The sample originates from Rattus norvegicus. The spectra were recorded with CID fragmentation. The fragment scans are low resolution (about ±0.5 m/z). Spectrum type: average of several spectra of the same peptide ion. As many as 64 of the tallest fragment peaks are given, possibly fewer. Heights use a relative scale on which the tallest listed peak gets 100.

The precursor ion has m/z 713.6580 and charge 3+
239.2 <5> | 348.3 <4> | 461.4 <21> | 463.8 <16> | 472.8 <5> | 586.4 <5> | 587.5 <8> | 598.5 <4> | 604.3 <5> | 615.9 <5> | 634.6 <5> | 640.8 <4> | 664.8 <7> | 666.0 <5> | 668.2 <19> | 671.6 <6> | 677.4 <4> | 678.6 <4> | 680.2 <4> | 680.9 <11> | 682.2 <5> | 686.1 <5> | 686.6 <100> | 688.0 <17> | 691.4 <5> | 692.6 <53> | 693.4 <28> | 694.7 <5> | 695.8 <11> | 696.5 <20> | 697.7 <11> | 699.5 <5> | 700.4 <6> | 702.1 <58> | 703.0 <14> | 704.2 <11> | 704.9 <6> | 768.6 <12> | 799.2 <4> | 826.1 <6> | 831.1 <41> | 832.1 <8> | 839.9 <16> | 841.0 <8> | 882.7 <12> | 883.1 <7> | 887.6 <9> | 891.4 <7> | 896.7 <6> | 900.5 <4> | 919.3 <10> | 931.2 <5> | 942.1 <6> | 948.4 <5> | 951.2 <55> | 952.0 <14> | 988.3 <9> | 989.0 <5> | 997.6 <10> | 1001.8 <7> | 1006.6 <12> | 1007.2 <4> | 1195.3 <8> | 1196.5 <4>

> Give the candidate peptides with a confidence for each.
HTHIDKPDC(cam)SGPAM(ox)DISNK
ID confidence: 99%

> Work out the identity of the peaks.
mz,ion
461.4,y4
891.4,y8
948.4,y9
598.5,y11 2+
768.6,y14 2+
826.1,y15 2+
882.7,y16 2+
951.2,y17 2+
668.2,y18 3+
239.2,b2
604.3,b5
839.9,b15 2+
831.1,b15-H2O 2+
887.6,b16-H2O 2+
988.3,b18-H2O 2+ or b18-NH3 2+

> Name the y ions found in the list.
y4, y8, y9, y11, y14, y15, y16, y17 and y18.

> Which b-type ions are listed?
b2, b5 and b15.

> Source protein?
Transmembrane 9 superfamily member 2 (Tm9sf2, Q66HG5), residues 242 to 260.

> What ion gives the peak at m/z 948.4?
The m/z 948.4 peak is y9, meaning the last 9 residues (GPAMDISNK), charge 1+.